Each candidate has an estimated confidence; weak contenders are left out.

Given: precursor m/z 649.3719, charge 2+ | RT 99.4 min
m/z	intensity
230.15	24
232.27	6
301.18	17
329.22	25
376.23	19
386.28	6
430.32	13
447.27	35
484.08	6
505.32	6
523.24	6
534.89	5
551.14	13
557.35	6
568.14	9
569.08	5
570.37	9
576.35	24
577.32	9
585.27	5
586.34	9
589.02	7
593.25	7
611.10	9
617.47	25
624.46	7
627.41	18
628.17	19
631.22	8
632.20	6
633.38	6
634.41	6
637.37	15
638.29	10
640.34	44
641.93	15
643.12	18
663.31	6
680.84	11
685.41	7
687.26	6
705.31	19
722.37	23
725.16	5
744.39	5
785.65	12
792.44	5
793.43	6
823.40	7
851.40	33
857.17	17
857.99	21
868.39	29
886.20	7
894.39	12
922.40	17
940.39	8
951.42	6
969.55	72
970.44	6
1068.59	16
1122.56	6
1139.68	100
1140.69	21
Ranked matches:
1) (tmt)-VTYEEAK(tmt) (0.99)
Elemental formula: C53[13C]8H98N10[15N]2O18; Monoisotopic mass: 1296.7331 Da; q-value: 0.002; Protein: Ras-related protein Rab-14 (Rab14, P61107); Protein positions: 134-140; Stretches of unproven order: none
Peak labels: 376.23 is y1, 447.27 is y2, 576.35 is y3, 705.31 is y4, 868.39 is y5, 969.55 is y6, 329.22 is b1, 430.32 is b2, 593.25 is b3, 722.37 is b4, 851.40 is b5, 922.40 is b6, 687.26 is y4-H2O, 951.42 is y6-H2O, 301.18 is a1, 823.40 is a5, 640.34 is precursor-H2O²⁺, 577.32 is y3+i, 970.44 is y6+i

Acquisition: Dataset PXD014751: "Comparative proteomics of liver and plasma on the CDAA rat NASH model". Taxonomy: Rattus norvegicus. Proteins were subjected to digestion with trypsin. Instrument: Orbitrap Fusion Lumos (fragmentation by CID). Expect fragment mass errors of up to 0.5 m/z.